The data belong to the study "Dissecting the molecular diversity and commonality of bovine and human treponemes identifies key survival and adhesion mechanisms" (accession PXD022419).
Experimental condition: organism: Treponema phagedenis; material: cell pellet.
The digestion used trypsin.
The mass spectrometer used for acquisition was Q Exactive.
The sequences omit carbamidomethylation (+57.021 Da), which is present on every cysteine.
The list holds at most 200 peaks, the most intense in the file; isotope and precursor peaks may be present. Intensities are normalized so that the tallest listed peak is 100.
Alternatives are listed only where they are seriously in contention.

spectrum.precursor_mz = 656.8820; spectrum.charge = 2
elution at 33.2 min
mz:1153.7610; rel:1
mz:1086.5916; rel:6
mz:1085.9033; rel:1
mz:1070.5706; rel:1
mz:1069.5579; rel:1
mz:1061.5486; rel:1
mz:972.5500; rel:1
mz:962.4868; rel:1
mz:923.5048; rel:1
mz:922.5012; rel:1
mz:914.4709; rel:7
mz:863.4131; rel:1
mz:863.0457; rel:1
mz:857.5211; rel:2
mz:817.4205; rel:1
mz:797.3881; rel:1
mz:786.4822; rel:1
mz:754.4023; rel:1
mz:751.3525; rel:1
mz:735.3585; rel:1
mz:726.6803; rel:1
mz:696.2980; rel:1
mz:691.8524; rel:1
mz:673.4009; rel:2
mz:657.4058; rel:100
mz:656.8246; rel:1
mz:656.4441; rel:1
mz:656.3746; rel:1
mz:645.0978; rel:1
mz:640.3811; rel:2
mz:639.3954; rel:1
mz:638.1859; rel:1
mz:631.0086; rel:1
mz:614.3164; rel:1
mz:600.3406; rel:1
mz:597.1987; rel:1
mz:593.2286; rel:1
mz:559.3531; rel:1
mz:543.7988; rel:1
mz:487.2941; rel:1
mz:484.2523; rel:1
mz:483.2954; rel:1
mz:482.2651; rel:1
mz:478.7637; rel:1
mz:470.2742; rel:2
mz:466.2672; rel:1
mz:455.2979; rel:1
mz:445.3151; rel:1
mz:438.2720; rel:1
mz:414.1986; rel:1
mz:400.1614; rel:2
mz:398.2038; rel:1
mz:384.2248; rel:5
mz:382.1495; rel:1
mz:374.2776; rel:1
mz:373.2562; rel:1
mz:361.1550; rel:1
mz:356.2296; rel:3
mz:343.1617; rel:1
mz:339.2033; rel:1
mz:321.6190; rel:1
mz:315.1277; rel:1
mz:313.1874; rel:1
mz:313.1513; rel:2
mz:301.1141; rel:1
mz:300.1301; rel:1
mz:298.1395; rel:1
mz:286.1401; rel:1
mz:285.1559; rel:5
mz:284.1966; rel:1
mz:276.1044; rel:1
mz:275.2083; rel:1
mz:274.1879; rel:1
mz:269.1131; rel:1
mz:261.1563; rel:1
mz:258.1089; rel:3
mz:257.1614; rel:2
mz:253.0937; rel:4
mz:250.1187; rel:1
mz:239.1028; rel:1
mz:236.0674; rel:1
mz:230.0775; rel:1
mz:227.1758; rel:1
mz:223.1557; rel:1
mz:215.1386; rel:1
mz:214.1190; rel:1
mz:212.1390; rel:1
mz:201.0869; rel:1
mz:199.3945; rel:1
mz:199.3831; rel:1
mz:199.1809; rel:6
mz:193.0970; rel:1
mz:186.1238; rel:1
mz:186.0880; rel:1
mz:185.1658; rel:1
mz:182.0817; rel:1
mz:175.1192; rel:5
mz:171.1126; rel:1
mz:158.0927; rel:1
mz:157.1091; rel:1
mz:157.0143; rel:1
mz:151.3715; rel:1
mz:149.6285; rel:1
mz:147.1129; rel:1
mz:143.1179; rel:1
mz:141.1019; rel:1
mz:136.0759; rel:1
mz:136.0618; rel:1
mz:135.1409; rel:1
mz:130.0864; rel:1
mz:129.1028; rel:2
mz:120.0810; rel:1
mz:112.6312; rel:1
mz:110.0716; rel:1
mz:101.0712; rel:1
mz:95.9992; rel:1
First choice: LINDAINNAVKK (0.99)
PTMs: none
Monoisotopic mass: 1311.7510 Da
Precursor mass error: -1.2 ppm
Matched intensity: 17%
Bonds covered: 11 of 11
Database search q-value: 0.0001
Observed mass: 1311.749 Da
Order not shown by the fragments: none
Fragment assignments: y(1)-H2O (129.1028), y(1)-NH3 (130.0864), y(1) (147.1129), a(2) (199.1809), b(2) (227.1758), y(2) (275.2083), internal-NAV (285.1559), internal-NNA (300.1301), internal-NDA (301.1141), internal-IND (343.1617), y(3) (374.2776), internal-INDA (414.1986), y(4) (445.3151), y(10)++ (543.7988), y(5) (559.3531), y(11)++ (600.3406), y(6) (673.4009), b(7) (754.4023), y(7) (786.4822), y(8) (857.5211), y(9) (972.5500), y(10)-NH3 (1069.5579), y(10)-NH3 isotope (1070.5706), y(10) (1086.5916)